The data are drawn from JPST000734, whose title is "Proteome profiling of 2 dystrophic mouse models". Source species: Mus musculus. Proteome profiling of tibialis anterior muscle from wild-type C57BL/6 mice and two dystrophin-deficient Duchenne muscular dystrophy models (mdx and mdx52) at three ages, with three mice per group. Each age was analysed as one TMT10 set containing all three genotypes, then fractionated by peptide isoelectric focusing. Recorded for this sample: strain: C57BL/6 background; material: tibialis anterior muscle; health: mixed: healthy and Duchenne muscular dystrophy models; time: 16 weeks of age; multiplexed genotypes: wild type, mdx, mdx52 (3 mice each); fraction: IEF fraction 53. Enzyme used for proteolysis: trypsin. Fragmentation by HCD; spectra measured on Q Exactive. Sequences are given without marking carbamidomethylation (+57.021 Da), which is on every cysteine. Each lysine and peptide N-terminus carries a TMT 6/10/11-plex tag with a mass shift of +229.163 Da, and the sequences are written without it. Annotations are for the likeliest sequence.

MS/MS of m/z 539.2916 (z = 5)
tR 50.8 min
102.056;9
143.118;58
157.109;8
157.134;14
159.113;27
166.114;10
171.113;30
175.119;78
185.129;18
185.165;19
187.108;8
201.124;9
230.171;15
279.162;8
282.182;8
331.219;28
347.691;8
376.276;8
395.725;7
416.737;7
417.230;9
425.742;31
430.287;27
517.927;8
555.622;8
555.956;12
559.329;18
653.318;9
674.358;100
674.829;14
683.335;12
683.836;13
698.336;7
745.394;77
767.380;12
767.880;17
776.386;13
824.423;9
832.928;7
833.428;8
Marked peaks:
- 102.06: imm E
- 143.12: internal AV-28
- 157.11: y1-18
- 157.13: internal AI-28
- 159.11: internal SV-28
- 166.11: y2(2+)
- 171.11: internal AV
- 175.12: y1
- 185.13: internal AI
- 187.11: internal SV
- 201.12: internal LS
- 230.17: intact tag
- 279.16: y4(2+)
- 331.22: b1
- 347.69: y5(2+)
- 416.74: y6-18(2+)
- 417.23: y6-17(2+)
- 425.74: y6(2+)
- 430.29: b2
- 517.93: y13(3+)
- 555.62: y14(3+)
- 555.96: y14(3+) iso1
- 559.33: b3
- 674.36: b4
- 674.83: y11-17(2+)
- 683.34: y11(2+)
- 683.84: y11(2+) iso1
- 745.39: b5
- 767.38: y13-18(2+)
- 767.88: y13-17(2+)
- 776.39: y13(2+)
- 824.42: y14-17(2+)
- 832.93: y14(2+)
- 833.43: y14(2+) iso1
Best candidate: TVEDAIAVLSVAEEADRHPERR (confidence 99%)
Modified residues: only the fixed ones | Molecular formula: C111[13C]4H191N34[15N]O39 | Calculated mass: 2691.4143 Da | Bond coverage: 13 of 21 | From protein: Coiled-coil domain-containing protein 124 (Ccdc124, Q9D8X2) | Observed mass: 2691.422 Da | Order taken from the database: I6-V8, S10-V11, A12-D16, P19-E20